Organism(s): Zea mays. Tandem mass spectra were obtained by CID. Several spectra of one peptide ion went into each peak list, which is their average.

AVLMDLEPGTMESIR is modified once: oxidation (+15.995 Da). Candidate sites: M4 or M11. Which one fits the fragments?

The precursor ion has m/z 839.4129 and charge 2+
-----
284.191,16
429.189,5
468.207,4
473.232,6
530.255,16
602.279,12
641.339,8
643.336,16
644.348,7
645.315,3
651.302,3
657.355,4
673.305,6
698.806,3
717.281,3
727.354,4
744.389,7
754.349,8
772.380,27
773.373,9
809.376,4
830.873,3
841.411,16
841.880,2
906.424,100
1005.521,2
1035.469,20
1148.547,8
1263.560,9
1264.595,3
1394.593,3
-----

The residue carrying it is M11: AVLMDLEPGTM[+15.9949]ESIR. Checked against b7 at 772.380, y8 at 906.424 and y9 at 1035.469: M11 fits, no fit for M4.

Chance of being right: 99%
Peak identities:
284.191 b3
473.232 internal LMDL
530.255 b5
643.336 b6
644.348 b6 isotope
651.302 y5
744.389 a7
754.349 y13(2+)
772.380 b7
773.373 b7 isotope
809.376 y7
830.873 parent-NH3(2+)
906.424 y8
1035.469 y9
1148.547 y10
1263.560 y11
1394.593 y12